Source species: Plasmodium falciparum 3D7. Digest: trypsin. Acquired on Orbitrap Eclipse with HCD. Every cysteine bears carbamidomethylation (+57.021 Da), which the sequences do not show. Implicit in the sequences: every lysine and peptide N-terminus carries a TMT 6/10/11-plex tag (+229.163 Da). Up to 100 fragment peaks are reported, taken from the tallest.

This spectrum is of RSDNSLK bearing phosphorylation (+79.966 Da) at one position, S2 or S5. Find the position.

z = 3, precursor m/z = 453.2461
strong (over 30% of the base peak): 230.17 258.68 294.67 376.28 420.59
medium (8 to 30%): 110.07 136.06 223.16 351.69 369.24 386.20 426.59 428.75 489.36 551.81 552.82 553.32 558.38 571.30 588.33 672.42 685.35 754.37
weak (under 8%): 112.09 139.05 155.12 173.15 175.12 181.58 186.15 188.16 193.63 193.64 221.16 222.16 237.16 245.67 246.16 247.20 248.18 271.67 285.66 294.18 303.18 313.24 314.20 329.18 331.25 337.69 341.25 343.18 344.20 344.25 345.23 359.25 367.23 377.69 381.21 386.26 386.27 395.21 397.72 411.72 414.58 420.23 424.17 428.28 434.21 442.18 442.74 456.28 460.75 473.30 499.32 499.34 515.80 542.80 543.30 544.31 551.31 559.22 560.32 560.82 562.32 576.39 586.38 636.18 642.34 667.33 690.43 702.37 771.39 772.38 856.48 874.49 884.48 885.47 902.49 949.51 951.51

The site that agrees with b3++ at 294.67, b4++ at 351.69 and b3 at 588.33 is S5 and not S2. Answer: S5 (RSDNS[Phospho]LK).

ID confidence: 0.99
Peak identities: 376.28 [y1]; 489.36 [y2]; 386.27 [b1]; 193.64 [b1++]; 473.30 [b2]; 237.16 [b2++]; 588.33 [b3]; 294.67 [b3++]; 702.37 [b4]; 351.69 [b4++]; 359.25 [y1-NH3]; 558.38 [y3-H3PO4]; 672.42 [y4-H3PO4]; 434.21 [y5-H2O++]; 874.49 [y6-H3PO4]; 456.28 [b2-NH3]; 571.30 [b3-NH3]; 285.66 [b3-H2O++]; 685.35 [b4-NH3]; 343.18 [b4-NH3++]; 771.39 [b5-H3PO4]; 386.20 [b5-H3PO4++]; 884.48 [b6-H3PO4]; 442.74 [b6-H3PO4++]; 420.59 [p-H3PO4+++]; 112.09 [immonium R-NH3]; 230.17 [intact tag]